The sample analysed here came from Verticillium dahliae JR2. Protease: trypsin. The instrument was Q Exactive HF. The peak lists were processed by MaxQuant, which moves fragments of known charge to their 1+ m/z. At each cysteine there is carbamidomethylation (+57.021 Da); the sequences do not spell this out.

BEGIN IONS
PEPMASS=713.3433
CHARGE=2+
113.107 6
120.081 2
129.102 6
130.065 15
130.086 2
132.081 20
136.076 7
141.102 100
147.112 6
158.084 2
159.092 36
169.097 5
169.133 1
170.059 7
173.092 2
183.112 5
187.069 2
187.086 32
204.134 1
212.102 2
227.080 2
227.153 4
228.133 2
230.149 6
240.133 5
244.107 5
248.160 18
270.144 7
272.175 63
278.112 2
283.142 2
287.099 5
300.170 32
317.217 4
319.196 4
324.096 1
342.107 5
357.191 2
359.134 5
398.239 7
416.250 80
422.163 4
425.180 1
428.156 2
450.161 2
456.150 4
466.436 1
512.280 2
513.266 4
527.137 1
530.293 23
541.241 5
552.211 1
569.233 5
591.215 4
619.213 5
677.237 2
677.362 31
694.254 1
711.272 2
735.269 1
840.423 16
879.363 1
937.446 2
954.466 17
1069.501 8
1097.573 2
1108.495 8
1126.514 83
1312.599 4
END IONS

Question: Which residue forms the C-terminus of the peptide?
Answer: K (lysine).

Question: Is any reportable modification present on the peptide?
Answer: No, there is none to report.

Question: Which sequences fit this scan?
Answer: LWGDNYFNPATK (secure)

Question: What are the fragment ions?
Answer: int(PA-CO) (141.102) | y(10) (1126.514) | y(4) (416.250) | a(2) (272.175) | imm. W (159.092) | b(2) (300.170) | y(6) (677.362) | y(5) (530.293) | y(2) (248.160) | y(8) (954.466) | y(7) (840.423) | y(9) (1069.501) | y(10)-H2O (1108.495) | imm. Y (136.076) | y(4)-H2O (398.239) | int(PAT) (270.144) | y(1)-H2O (129.102) | y(2)-H2O (230.149) | y(1) (147.112) | int(WGD) (359.134) | b(5)-NH3 (569.233) | int(PA) (169.097) | int(WG) (244.107) | int(GDN) (287.099) | y(5)-NH3 (513.266) | y(3) (319.196) | y(11) (1312.599) | imm. F (120.081) | int(GDNY) (450.161) | b(3) (357.191) | int(NY) (278.112) | y(1)-NH3 (130.086) | int(NPA) (283.142) | int(NP) (212.102) | y(5)-H2O (512.280) | y(8)-NH3 (937.446) | int(AT) (173.092) | b(7)-NH3 (879.363) | int(NYF) (425.180)

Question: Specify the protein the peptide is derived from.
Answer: Elongation factor 2 (BJF96_g2398, A0A2J8CTE7), residues 246 to 257.